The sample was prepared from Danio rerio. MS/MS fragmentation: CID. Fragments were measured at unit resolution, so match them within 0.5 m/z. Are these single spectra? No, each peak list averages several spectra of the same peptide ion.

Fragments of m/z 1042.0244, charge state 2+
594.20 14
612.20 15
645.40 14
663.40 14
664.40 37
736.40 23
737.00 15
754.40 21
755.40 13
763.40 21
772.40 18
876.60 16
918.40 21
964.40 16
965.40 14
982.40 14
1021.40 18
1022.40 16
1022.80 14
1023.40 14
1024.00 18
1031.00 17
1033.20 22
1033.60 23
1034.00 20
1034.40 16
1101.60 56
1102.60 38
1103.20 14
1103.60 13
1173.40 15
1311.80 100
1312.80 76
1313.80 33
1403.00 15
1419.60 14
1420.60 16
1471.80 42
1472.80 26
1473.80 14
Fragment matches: 664.40 y6; 763.40 y7 +V; 876.60 y8 +L; 1101.60 y11 +GPA; 1311.80 y13 +PL; 1471.80 y14 +C[Carbamidomethyl]; 736.40 y14²⁺; 612.20 b5; 772.40 b6 +C[Carbamidomethyl]; 982.40 b8 +PL; 1419.60 b13; 594.20 b5-H2O; 754.40 b6-H2O; 964.40 b8-H2O; 1021.40 b9-H2O; 1033.20 parent-H2O²⁺; 755.40 b6-H2O M+1; 1102.60 y11 M+1; 1312.80 y13 M+1; 1472.80 y14 M+1
Possible identities:
1) TFDTFC[Carbamidomethyl]PLGPALVTTDSLK (prob. 90%)
Elemental formula: C94H147N21O30S; Share of listed intensity explained: 64%; Cleavages seen: 6 of 18; Residues whose order the peaks leave open: T1-F5, P7-L8, G9-A11, T14-K19